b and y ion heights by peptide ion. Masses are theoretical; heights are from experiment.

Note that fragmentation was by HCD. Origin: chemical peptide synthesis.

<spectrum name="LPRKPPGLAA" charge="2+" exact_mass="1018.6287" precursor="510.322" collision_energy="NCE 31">
<mass_to_charge>161.092 211.144 296.700 345.227 367.245 373.737 428.250 430.279 453.780 465.798 495.340 525.303 592.393 653.398 689.446 746.467 809.499 859.551 906.552</mass_to_charge>
<I>159 44 25 29 58 406 65 999 290 656 197 204 63 36 34 260 39 168 93</I>
<ion>"y2+" "b2+" "b5++" "b6++" "b3+" "b7++" "y5+" "b8++" "y9++" "b9++" "b4+" "y6+" "b5+" "y7+" "b6+" "b7+" "y8+" "b8+" "y9+"</ion>
</spectrum>

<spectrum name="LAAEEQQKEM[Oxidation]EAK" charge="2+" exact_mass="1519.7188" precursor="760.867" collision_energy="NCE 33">
<mass_to_charge>147.113 185.128 218.150 256.166 347.193 385.208 494.228 504.245 514.251 514.256 568.766 587.774 623.271 633.288 642.309 652.295 668.806 687.814 704.325 751.365 770.368 879.424 898.463 1007.483 1027.505 1136.525 1174.541 1265.568 1303.583 1336.605 1374.621 1407.642</mass_to_charge>
<I>358 999 648 491 143 268 241 40 179 179 226 36 322 282 141 57 947 36 574 327 119 240 57 267 137 312 39 159 104 201 37 26</I>
<ion>"y1+" "b2+" "y2+" "b3+" "y3+" "b4+" "y4+" "y8++" "b5+" "b9++" "y9++" "b10++" "y5+" "y10++" "b6+" "b11++" "y11++" "b12++" "y12++" "y6+" "b7+" "y7+" "b8+" "y8+" "b9+" "y9+" "b10+" "y10+" "b11+" "y11+" "b12+" "y12+"</ion>
</spectrum>

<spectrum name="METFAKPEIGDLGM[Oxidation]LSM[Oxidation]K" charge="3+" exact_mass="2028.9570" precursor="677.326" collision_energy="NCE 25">
<mass_to_charge>147.113 261.090 321.153 362.138 381.180 406.206 492.230 494.264 548.772 580.244 610.287 641.300 661.820 666.829 698.321 725.868 761.386 811.405 834.920 885.444 926.432 934.434 949.966 983.454 1219.566 1322.633</mass_to_charge>
<I>161 699 37 197 84 92 54 75 63 49 115 128 64 50 435 81 223 132 174 999 109 100 268 130 68 78</I>
<ion>"y1+" "b2+" "y5++" "b3+" "y3+" "y7++" "y9++" "y4+" "y10++" "b5+" "b11++" "y5+" "y12++" "b12++" "y6+" "y13++" "y14++" "y7+" "y15++" "y16++" "y8+" "b8+" "y17++" "y9+" "b11+" "y12+"</ion>
</spectrum>

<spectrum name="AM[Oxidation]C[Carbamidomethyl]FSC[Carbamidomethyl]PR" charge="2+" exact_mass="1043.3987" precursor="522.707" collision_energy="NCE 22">
<mass_to_charge>175.119 219.080 272.172 379.110 413.670 432.202 487.188 519.234 526.179 613.211 666.303 773.242 826.333</mass_to_charge>
<I>16 352 135 146 101 93 191 283 57 31 261 43 999</I>
<ion>"y1+" "b2+" "y2+" "b3+" "y6++" "y3+" "y7++" "y4+" "b4+" "b5+" "y5+" "b6+" "y6+"</ion>
</spectrum>

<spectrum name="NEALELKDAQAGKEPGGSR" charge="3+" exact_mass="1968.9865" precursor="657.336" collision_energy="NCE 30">
<mass_to_charge>175.119 244.093 262.151 315.130 428.214 429.725 473.247 529.273 557.257 586.786 602.289 650.834 707.376 730.384 749.381 771.897 787.406 828.439 858.443 863.958 1057.538</mass_to_charge>
<I>193 999 182 715 125 83 901 238 125 177 307 360 500 144 169 604 241 746 230 950 123</I>
<ion>"y1+" "b2+" "y2+" "b3+" "b4+" "y9++" "y5+" "y11++" "b5+" "y12++" "y6+" "y13++" "y14++" "y7+" "b14++" "y15++" "y8+" "y16++" "y9+" "y17++" "y11+"</ion>
</spectrum>

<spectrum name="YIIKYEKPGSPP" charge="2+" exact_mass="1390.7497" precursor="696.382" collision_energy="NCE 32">
<mass_to_charge>116.071 213.123 277.155 454.230 501.766 558.308 874.430 1002.525 1179.641</mass_to_charge>
<I>876 999 788 342 419 200 481 375 262</I>
<ion>"y1+" "y2+" "b2+" "y5+" "y9++" "y10++" "y8+" "y9+" "b10+"</ion>
</spectrum>

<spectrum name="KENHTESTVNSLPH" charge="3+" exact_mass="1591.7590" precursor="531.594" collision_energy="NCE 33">
<mass_to_charge>156.077 253.130 255.127 258.145 284.148 305.651 333.682 366.214 370.172 372.188 413.688 453.246 464.212 509.247 513.746 567.289 570.768 610.294 611.297 614.284 666.357 732.839 739.337 767.405 826.369 854.437 927.417 983.479 1026.485 1227.560</mass_to_charge>
<I>430 999 28 6 5 42 11 33 98 9 55 63 101 74 50 156 45 16 8 35 45 5 28 10 22 20 42 4 14 3</I>
<ion>"y1+" "y2+" "b4++" "b2+" "y5++" "b5++" "y6++" "y3+" "b6++" "b3+" "b7++" "y4+" "b8++" "b4+" "b9++" "y5+" "b10++" "b5+" "y11++" "b11++" "y6+" "y13++" "b6+" "y7+" "b7+" "y8+" "b8+" "y9+" "b9+" "b11+"</ion>
</spectrum>

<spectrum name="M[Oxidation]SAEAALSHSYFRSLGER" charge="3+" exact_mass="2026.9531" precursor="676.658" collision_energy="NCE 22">
<mass_to_charge>235.075 306.112 435.154 506.192 557.786 626.315 669.831 726.373 761.892 797.410 861.932 897.450 940.966</mass_to_charge>
<I>255 138 116 91 36 125 290 288 603 731 999 712 244</I>
<ion>"b2+" "b3+" "b4+" "b5+" "y9++" "y10++" "y11++" "y12++" "y13++" "y14++" "y15++" "y16++" "y17++"</ion>
</spectrum>

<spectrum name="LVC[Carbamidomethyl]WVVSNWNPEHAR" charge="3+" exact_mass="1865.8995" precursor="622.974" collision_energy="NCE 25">
<mass_to_charge>175.119 213.160 246.156 305.159 362.180 373.190 383.215 455.220 512.241 512.258 555.757 559.270 605.292 609.310 654.826 658.338 723.353 747.865 757.407 827.881 877.415 909.433 958.482 1023.476 1110.508 1144.561 1209.576 1308.644</mass_to_charge>
<I>17 169 22 62 17 135 30 13 30 30 132 35 253 257 280 41 97 408 22 999 85 48 6 28 97 6 72 28</I>
<ion>"y1+" "b2+" "y2+" "y5++" "y6++" "b3+" "y3+" "y7++" "y8++" "y4+" "y9++" "b4+" "y10++" "y5+" "y11++" "b5+" "y6+" "y12++" "b6+" "y13++" "y14++" "y7+" "b8+" "y8+" "y9+" "b9+" "y10+" "y11+"</ion>
</spectrum>

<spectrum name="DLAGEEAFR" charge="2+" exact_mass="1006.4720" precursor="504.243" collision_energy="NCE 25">
<mass_to_charge>175.119 229.118 300.155 322.187 326.158 354.669 357.177 390.188 393.224 446.730 486.219 522.267 615.262 686.299 708.331 779.368</mass_to_charge>
<I>26 579 145 31 13 3 30 120 62 15 19 148 7 2 652 999</I>
<ion>"y1+" "b2+" "b3+" "y2+" "y5++" "y6++" "b4+" "y7++" "y3+" "y8++" "b5+" "y4+" "b6+" "b7+" "y6+" "y7+"</ion>
</spectrum>

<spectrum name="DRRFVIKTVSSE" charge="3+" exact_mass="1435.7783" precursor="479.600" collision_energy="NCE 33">
<mass_to_charge>148.060 214.622 235.092 272.135 288.156 322.124 337.690 394.232 458.280 505.282 508.804 558.338 601.854 645.370 787.457</mass_to_charge>
<I>999 69 659 17 24 85 19 97 239 85 194 449 489 351 36</I>
<ion>"y1+" "b3++" "y2+" "b2+" "b4++" "y3+" "b5++" "b6++" "b7++" "y9++" "b8++" "b9++" "b10++" "b11++" "b6+"</ion>
</spectrum>

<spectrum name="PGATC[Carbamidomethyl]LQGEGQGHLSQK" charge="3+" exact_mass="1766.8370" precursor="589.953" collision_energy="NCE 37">
<mass_to_charge>147.113 155.081 226.119 275.171 306.677 327.166 335.188 362.203 427.728 475.287 487.197 520.760 600.281 612.346 641.331 647.286 669.368 728.340 785.361 797.426 854.448 983.490 1040.512 1168.571 1281.655</mass_to_charge>
<I>516 795 670 117 121 421 80 682 148 440 999 90 378 341 53 118 683 128 149 71 535 142 654 163 76</I>
<ion>"y1+" "b2+" "b3+" "y2+" "y5++" "b4+" "y6++" "y3+" "y8++" "y4+" "b5+" "y10++" "b6+" "y5+" "y12++" "b13++" "y6+" "b7+" "b8+" "y7+" "y8+" "y9+" "y10+" "y11+" "y12+"</ion>
</spectrum>

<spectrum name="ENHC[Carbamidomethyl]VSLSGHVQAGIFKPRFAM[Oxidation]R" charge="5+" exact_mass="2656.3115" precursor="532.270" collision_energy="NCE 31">
<mass_to_charge>175.119 244.093 271.095 320.629 356.864 364.145 381.152 394.559 397.211 413.566 461.258 479.931 512.954 534.792 541.182 558.640 561.243 577.647 591.334 606.658 619.845 640.251 644.353 655.364 673.363 674.807 719.393 727.283 738.836 768.927 837.456 865.967 909.483</mass_to_charge>
<I>45 17 19 26 29 46 39 16 152 16 91 13 17 316 98 218 22 231 68 999 178 65 481 217 468 42 305 83 37 198 18 22 18</I>
<ion>"y1+" "b2+" "b4++" "b5++" "y8+++" "b6++" "b3+" "y9+++" "y6++" "y10+++" "y7++" "y12+++" "y13+++" "y8++" "b4+" "y14+++" "b10++" "y15+++" "y9++" "y16+++" "y10++" "b5+" "y17+++" "y11++" "y18+++" "b12++" "y12++" "b6+" "b14++" "y13++" "y14++" "y15++" "y16++"</ion>
</spectrum>